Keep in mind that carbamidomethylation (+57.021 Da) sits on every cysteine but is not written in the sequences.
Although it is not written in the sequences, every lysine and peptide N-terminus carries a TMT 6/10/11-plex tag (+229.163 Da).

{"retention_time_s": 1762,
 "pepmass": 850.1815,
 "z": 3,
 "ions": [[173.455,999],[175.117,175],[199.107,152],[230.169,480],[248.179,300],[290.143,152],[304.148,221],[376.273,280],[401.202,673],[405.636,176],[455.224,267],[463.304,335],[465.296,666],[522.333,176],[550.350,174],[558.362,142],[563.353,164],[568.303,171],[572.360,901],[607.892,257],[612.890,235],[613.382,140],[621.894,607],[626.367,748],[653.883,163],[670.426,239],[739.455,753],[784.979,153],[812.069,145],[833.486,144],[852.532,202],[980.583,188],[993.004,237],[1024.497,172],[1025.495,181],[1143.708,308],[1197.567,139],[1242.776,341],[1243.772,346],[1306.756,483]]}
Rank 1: NKIDITVPTGAQIIYSK 99%
Modifications: only the fixed ones
Chemical formula: C108[13C]12H201N24[15N]3O32
Bond coverage: 10 of 16
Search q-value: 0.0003
Protein match: 20 kDa chaperonin, chloroplastic (CPN20, O65282)
Location: 111-127
Precursor neutral mass: 2547.523 Da
Interpreted peaks: y1+ = 376.27 | y2+ = 463.30 | y3+ = 626.37 | y4+ = 739.46 | y5+ = 852.53 | y6+ = 980.58 | y10+ = 1306.76 | y10++ = 653.88 | b4++ = 465.30 | b6+ = 1143.71 | b6++ = 572.36 | b7+ = 1242.78 | b7++ = 621.89 | b8++ = 670.43 | b11++ = 784.98 | b6-H2O++ = 563.35 | b7-H2O++ = 612.89 | b7-NH3++ = 613.38 | PT internal = 199.11 | PTGAQ internal = 455.22 | cleaved tag = 230.17 | b7+ M+1 = 1243.77

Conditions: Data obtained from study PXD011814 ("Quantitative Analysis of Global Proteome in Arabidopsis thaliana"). Sample: Arabidopsis thaliana. The sample: material: seedling. Protease: trypsin. Fragment spectra were generated by HCD and measured on Q Exactive.